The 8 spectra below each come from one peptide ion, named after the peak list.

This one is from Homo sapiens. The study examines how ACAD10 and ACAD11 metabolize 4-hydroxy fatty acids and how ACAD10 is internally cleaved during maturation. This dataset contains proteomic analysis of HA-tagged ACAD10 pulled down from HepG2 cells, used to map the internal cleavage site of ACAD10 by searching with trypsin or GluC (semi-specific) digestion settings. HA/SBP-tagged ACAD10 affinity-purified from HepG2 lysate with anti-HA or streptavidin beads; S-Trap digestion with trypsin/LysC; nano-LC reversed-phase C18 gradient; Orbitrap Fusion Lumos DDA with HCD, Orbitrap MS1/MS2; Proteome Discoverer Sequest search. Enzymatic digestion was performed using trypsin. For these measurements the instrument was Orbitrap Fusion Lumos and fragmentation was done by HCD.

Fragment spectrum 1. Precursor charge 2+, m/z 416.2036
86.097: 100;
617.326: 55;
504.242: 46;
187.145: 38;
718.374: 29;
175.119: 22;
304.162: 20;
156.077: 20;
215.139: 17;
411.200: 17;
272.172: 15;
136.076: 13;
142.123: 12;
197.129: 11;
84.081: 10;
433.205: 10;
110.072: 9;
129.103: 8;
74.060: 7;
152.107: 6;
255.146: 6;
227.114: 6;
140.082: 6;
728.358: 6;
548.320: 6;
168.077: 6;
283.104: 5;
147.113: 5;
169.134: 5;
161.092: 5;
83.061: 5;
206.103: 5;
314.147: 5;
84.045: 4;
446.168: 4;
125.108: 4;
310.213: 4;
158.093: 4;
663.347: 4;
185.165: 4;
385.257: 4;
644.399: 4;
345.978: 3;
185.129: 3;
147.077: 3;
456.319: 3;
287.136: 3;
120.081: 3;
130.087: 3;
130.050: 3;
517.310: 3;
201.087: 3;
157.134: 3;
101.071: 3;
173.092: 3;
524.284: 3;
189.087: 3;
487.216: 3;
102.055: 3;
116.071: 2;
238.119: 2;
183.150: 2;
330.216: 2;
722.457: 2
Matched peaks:
- 175.119: y1
- 272.172: y2
- 385.257: y3
- 548.320: y4
- 663.347: y5
- 158.093: y1-NH3
- 255.146: y2-NH3
- 84.045: a1
- 86.097: immonium L/I
- 101.071: immonium Q
- 136.076: immonium Y
Shortlist:
1) (pyro)-QGDYIPR, 99%
Mods: cyclisation to pyroglutamate on the N-terminus
Precursor mass error: +0.5 ppm
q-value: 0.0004
Protein: Acyl-CoA dehydrogenase family member 10 (ACAD10, Q6JQN1)
Taxon: Homo sapiens
Order taken from the database: Q1-G2

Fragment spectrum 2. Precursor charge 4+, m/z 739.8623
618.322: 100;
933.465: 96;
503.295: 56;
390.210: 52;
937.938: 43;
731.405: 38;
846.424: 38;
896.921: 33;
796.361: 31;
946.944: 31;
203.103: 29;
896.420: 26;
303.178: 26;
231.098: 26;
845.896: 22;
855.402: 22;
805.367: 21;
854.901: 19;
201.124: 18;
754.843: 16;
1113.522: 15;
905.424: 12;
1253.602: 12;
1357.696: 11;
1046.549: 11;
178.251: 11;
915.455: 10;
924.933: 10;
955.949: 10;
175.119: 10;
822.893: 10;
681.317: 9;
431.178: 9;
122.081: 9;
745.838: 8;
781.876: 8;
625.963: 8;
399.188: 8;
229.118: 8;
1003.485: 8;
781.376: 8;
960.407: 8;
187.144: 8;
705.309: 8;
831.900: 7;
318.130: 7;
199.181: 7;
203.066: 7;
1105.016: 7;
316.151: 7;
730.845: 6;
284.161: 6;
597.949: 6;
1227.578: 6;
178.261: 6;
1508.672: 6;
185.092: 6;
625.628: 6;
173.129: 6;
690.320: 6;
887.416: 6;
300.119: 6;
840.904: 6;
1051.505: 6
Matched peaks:
- 175.119: y1
- 303.178: y3
- 390.210: y4
- 503.295: y5
- 618.322: y6
- 731.405: y7
- 933.465: y9
- 1046.549: y10
- 231.098: b2
- 318.130: b3
- 960.407: b8
- 705.309: b12^2
- 1508.672: b13
- 754.843: b13^2
- 805.367: b14^2
- 854.901: b15^2
- 905.424: b16^2
- 955.949: b17^2
- 1113.522: b20^2
- 1227.578: b22^2
- 915.455: y9-H2O
- 300.119: b3-H2O
- 399.188: b4-H2O
- 745.838: b13-H2O^2
- 796.361: b14-H2O^2
- 845.896: b15-H2O^2
- 896.420: b16-H2O^2
- 946.944: b17-H2O^2
- 1003.485: b18-H2O^2
- 1105.016: b20-NH3^2
- 203.103: a2
- 173.129: internal TV-CO
- 201.124: internal TV
- 203.066: internal SD
- 229.118: internal DL
- 316.151: internal ESV
- 431.178: internal SDLD
- 855.402: b15^2 13C
- 896.921: b16-H2O^2 13C
Shortlist:
1) TESVQYDHPNHTVTVTTISDLDLSGAR, 99%
Mods: none
Precursor mass error: -0.3 ppm
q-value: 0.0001
Protein: Nucleolar protein 12 (NOL12, Q9UGY1)
Taxon: Homo sapiens
Order taken from the database: T1-E2, V4-H8, P9-T12, S19-D20, G25-A26

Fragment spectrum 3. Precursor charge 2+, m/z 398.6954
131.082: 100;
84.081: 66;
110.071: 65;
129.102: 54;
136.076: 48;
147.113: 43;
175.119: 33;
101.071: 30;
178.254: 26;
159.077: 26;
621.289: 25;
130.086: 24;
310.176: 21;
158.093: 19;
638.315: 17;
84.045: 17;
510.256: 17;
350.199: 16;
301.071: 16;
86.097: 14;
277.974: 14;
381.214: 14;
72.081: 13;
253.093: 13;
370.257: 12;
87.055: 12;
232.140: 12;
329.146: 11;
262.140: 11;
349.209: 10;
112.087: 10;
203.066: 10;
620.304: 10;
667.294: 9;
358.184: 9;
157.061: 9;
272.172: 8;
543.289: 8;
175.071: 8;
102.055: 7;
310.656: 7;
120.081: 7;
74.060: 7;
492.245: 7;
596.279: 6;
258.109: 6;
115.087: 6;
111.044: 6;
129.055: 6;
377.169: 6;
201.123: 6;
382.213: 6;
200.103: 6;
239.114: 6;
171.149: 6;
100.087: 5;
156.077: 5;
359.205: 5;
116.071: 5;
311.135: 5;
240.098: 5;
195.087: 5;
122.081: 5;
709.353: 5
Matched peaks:
- 147.113: y1
- 310.176: y2
- 381.214: y3
- 510.256: y4
- 638.315: y5
- 709.353: y6
- 159.077: b2
- 129.102: y1-H2O
- 130.086: y1-NH3
- 492.245: y4-H2O
- 620.304: y5-H2O
- 621.289: y5-NH3
- 310.656: y5-H2O^2
- 131.082: a2
- 311.135: internal AQE-H2O
- 329.146: internal AQE
- 84.045: immonium E-H2O
- 84.081: immonium K-NH3
- 101.071: immonium Q
- 102.055: immonium E
- 136.076: immonium Y
Shortlist:
1) SAQEAYK, 99%
Mods: none
Precursor mass error: -0.0 ppm
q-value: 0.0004
Protein: ATP-dependent RNA helicase DDX18 (DDX18, Q9NVP1)
Taxon: Homo sapiens
Order taken from the database: none

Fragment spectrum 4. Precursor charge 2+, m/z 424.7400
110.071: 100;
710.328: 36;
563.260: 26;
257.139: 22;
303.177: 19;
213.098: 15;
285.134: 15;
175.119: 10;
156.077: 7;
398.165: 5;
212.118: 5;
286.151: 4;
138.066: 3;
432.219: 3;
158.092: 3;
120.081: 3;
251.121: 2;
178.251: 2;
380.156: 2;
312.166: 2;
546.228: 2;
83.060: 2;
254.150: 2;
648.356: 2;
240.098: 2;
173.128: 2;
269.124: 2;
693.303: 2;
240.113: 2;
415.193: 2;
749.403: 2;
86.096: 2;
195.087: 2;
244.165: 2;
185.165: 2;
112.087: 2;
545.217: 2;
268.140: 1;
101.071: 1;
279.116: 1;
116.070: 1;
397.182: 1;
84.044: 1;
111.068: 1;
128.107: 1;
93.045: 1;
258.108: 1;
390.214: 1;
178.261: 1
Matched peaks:
- 648.356: y6
- 749.403: y7
- 173.128: a2
- 84.044: immonium E-H2O
- 86.096: immonium L/I
Shortlist:
1) VTGTLETK, 90%
Mods: none
Precursor mass error: +0.4 ppm
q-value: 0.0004
Protein: Non-selective voltage-gated ion channel VDAC2 (VDAC2, P45880)
Taxon: Homo sapiens
Order taken from the database: G3-K8

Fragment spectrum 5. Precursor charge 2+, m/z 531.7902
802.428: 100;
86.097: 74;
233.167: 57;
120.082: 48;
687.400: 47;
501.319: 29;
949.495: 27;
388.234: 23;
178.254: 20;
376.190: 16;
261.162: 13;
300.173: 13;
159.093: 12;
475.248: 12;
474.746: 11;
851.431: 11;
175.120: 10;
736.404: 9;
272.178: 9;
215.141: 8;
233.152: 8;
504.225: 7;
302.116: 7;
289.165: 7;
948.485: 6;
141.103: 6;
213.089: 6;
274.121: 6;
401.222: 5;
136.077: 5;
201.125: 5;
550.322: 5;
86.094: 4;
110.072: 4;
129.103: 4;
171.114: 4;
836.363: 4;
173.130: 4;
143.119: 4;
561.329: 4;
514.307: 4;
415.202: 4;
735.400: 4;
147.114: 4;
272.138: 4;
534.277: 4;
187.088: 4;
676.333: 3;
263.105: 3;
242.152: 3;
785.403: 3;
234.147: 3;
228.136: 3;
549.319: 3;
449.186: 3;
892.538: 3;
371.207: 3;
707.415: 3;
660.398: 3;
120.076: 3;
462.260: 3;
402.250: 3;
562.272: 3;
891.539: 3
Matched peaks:
- 175.120: y1
- 289.165: y2
- 388.234: y3
- 501.319: y4
- 687.400: y5
- 802.428: y6
- 949.495: y7
- 475.248: y7^2
- 261.162: b2
- 376.190: b3
- 562.272: b4
- 272.138: y2-NH3
- 371.207: y3-NH3
- 785.403: y6-NH3
- 233.167: a2
- 534.277: a4
- 263.105: internal FD
- 272.178: internal WI-CO
- 274.121: internal DW-CO
- 300.173: internal WI
- 302.116: internal DW
- 415.202: internal DWI
- 449.186: internal FDW
- 86.097: immonium L/I
- 120.082: immonium F
- 159.093: immonium W
Shortlist:
1) LFDWIVNR, 99%
Mods: none
Precursor mass error: +0.0 ppm
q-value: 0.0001
Protein: Unconventional myosin-Ia (MYO1A, Q9UBC5)
Taxon: Homo sapiens
Order taken from the database: none

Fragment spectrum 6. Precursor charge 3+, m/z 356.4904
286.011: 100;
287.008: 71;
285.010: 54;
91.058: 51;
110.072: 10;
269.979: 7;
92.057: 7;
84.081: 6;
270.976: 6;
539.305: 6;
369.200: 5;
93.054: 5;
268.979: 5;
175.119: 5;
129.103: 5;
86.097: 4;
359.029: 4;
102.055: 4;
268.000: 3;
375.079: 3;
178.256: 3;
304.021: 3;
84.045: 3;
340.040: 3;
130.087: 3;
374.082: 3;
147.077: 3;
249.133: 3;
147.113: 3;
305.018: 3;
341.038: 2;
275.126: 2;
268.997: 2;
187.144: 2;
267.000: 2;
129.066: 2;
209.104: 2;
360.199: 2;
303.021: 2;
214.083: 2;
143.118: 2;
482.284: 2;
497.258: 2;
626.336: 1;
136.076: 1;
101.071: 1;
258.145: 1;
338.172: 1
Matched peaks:
- 147.113: y1
- 275.126: b2
- 129.103: y1-H2O
- 130.087: y1-NH3
- 258.145: y2-H2O
- 84.045: immonium E-H2O
- 84.081: immonium K-NH3
- 101.071: immonium Q
- 102.055: immonium E
- 110.072: immonium H
Shortlist:
1) HHEQEMEK, 85%
Mods: none
Precursor mass error: -0.8 ppm
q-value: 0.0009
Protein: Keratin, type I cytoskeletal 23 (KRT23, Q9C075)
Taxon: Homo sapiens
Order taken from the database: E3-E7

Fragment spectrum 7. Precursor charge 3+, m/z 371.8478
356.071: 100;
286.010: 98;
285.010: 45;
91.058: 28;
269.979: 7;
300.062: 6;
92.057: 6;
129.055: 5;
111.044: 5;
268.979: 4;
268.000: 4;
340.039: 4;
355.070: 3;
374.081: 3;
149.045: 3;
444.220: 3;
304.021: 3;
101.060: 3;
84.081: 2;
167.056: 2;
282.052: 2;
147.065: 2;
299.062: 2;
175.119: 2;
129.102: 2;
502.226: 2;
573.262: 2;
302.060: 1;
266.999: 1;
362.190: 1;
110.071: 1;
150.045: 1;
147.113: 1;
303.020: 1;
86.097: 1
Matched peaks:
- 175.119: y1
- 444.220: y4
- 502.226: b4
- 573.262: b5
Shortlist:
1) SREEAPPGDR, 90%
Mods: none
Precursor mass error: +0.5 ppm
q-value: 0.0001
Protein: NAD-dependent protein deacetylase sirtuin-7 (SIRT7, Q9NRC8)
Taxon: Homo sapiens
Order taken from the database: S1-E4, P7-D9

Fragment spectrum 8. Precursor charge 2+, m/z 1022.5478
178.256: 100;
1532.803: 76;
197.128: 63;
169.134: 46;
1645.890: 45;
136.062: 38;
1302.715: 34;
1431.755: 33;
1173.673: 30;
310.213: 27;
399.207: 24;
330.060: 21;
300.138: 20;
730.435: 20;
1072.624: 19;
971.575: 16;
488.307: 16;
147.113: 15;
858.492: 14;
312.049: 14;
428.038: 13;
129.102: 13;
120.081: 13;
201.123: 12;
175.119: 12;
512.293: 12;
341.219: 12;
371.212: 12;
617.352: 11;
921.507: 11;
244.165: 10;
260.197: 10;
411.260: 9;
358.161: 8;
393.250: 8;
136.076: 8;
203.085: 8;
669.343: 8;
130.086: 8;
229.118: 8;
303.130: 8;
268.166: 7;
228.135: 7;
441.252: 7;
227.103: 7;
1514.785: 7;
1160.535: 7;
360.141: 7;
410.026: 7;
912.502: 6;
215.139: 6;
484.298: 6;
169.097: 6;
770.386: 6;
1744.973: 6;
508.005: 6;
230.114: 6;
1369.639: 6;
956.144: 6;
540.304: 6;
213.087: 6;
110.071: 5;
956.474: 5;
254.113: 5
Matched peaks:
- 147.113: y1
- 260.197: y2
- 488.307: y4
- 617.352: y5
- 730.435: y6
- 858.492: y7
- 971.575: y8
- 1072.624: y9
- 1173.673: y10
- 1302.715: y11
- 1431.755: y12
- 1532.803: y13
- 1645.890: y14
- 921.507: y16^2
- 203.085: b2
- 300.138: b3
- 399.207: b4
- 512.293: b5
- 129.102: y1-H2O
- 130.086: y1-NH3
- 1514.785: y13-H2O
- 912.502: y16-H2O^2
- 371.212: a4
- 484.298: a5
- 169.097: internal AP
- 169.134: internal PV-CO
- 197.128: internal PV
- 201.123: internal DI-CO
- 215.139: internal IT
- 229.118: internal DI
- 268.166: internal APV
- 310.213: internal PVI
- 358.161: internal LED
- 360.141: internal TEE
- 411.260: internal PVIT
- 540.304: internal PVITE
- 669.343: internal PVITEE
Shortlist:
1) MAPVITEETTLQLEDIIK, 99%
Mods: none
Precursor mass error: +0.0 ppm
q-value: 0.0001
Protein: U3 small nucleolar ribonucleoprotein protein MPP10 (MPHOSPH10, O00566)
Taxon: Homo sapiens
Order taken from the database: M1-A2, D15-I16